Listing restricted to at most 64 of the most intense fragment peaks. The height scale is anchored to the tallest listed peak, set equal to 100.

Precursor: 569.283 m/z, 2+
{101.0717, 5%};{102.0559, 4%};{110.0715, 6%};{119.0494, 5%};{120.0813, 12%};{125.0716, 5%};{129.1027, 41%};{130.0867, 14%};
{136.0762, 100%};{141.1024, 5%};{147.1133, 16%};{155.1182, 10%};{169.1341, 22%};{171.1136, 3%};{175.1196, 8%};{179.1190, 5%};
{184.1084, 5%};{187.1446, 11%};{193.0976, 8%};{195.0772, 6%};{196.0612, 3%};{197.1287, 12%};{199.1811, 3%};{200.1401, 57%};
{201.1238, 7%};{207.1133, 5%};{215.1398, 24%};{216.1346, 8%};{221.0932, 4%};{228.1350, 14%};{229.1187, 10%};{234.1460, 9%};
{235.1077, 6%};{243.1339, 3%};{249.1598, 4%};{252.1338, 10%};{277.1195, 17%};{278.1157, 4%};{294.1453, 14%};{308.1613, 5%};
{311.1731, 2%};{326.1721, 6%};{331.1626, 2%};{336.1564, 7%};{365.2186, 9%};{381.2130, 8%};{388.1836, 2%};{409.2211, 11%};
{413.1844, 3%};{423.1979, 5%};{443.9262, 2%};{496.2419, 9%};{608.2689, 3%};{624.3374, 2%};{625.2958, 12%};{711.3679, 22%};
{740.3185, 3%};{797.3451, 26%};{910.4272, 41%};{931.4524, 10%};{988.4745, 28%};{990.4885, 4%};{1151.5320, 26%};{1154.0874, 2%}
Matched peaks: 175.1196: y1 +R, 409.2211: y3 +FS, 625.2958: y5 +TD, 740.3185: y6 +D, 797.3451: y7 +G, 910.4272: y8 +I, 228.1350: b2 +NI, 608.2689: y5-NH3, 381.2130: b4-NH3, 496.2419: b5-NH3, 200.1401: a2, 120.0813: Imm-F
Leading candidate: NIIGDTDFSR
ID confidence: 99%
Molecular formula: C48H76N14O18 | Calculated mass: 1136.5462 Da | Intensity explained: 27% | Bonds covered: 6 of 9 | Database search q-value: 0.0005 | Measured neutral mass: 1136.551 Da | Residues whose order the peaks leave open: N1-I2, T6-D7, F8-S9
Further peaks fit a co-eluting peptide: NPVEIYGGYSKDFSK (3+), giving 147.1133: y1, 234.1460: y2, 311.1731: b3, 624.3374: y5, 711.3679: y6, 931.4524: y8, 988.4745: y9

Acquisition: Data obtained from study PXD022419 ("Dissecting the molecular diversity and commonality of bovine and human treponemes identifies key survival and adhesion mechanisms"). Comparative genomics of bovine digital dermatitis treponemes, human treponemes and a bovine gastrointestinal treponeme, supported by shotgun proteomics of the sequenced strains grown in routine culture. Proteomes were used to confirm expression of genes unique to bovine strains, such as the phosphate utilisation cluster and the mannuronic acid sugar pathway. Sample conditions: material: cell pellet. For digestion, trypsin was used. The mass spectrometer used for acquisition was Q Exactive.